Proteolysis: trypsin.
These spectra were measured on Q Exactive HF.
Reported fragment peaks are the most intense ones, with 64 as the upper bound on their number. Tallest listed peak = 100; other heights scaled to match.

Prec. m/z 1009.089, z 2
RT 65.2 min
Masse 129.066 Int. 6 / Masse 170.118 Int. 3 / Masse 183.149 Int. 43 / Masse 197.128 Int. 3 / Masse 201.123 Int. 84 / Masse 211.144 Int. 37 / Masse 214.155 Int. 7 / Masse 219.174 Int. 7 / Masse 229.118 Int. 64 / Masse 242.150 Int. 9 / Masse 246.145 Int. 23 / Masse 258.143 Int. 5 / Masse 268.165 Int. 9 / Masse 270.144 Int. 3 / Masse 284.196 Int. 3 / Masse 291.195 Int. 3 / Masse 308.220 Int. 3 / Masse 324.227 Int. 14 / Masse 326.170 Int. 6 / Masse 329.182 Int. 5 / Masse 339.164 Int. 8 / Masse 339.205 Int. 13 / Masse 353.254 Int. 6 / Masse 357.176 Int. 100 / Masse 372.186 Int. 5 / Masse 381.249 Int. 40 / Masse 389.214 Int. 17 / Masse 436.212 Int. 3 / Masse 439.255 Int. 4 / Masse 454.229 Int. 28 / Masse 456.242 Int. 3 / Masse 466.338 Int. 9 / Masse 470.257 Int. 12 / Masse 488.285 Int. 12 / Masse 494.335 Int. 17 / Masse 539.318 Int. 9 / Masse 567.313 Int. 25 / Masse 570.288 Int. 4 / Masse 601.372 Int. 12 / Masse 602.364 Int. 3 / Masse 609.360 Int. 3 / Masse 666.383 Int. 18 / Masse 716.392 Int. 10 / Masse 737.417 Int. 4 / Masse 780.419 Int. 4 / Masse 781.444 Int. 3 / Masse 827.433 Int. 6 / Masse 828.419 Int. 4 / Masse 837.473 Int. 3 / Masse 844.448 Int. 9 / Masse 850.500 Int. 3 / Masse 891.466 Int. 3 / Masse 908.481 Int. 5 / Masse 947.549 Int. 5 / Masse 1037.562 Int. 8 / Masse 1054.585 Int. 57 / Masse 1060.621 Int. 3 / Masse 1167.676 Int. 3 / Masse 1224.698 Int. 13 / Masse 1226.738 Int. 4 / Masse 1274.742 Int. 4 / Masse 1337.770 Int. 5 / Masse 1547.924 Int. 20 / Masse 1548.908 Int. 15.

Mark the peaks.
  183.149 IP-CO internal
  201.123 a2
  211.144 IP internal
  214.155 LQ-CO internal
  229.118 b2
  242.150 LQ internal
  258.143 y2-NH3
  268.165 GIP internal
  284.196 IIG internal
  324.227 IPI internal
  329.182 a3
  339.164 b3-H2O
  339.205 QIP internal
  357.176 b3
  372.186 y3-NH3
  381.249 PIIG internal
  389.214 y3
  454.229 PIQD internal
  456.242 QDLV internal
  470.257 b4
  488.285 y4
  494.335 PIIGI internal
  539.318 a5
  567.313 b5
  601.372 y5
  666.383 PIQDLV internal
  716.392 y6
  827.433 y7-NH3
  844.448 y7
  850.500 b8
  1037.562 y9-NH3
  1054.585 y9
  1060.621 b10
  1167.676 y10
  1224.698 y11
  1337.770 y12
  1547.924 y14

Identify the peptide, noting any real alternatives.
{"DLQIPIIGIPIQDLVNQK": "very strong"}